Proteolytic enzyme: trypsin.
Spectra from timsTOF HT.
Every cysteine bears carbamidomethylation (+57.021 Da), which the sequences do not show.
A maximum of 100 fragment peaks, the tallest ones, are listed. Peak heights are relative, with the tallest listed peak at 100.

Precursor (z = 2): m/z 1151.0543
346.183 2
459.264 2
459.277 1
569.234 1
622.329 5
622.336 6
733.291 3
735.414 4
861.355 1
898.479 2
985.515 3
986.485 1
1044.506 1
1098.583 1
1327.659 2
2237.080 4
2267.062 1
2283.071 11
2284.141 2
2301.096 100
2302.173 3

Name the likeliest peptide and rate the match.
NTNGQAM[Oxidation]QIDNLSYIYLGNR (99%)

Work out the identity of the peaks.
346.183 [y(3)] | 459.264 [y(4)] | 569.234 [b(6)-NH3] | 622.329 [y(5)] | 733.291 [b(7)] | 735.414 [y(6)] | 861.355 [b(8)] | 898.479 [y(7)] | 985.515 [y(8)] | 986.485 [y(17)^2] | 1098.583 [y(9)] | 1327.659 [y(11)] | 2301.096 [prec]

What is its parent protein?
RHS repeat-associated core domain-containing protein (D1632_15395, A0A3M7L9P9), residues 651 to 670.

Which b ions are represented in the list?
b7 and b8.

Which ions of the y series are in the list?
y3, y4, y5, y6, y7, y8, y9, y11 and y17.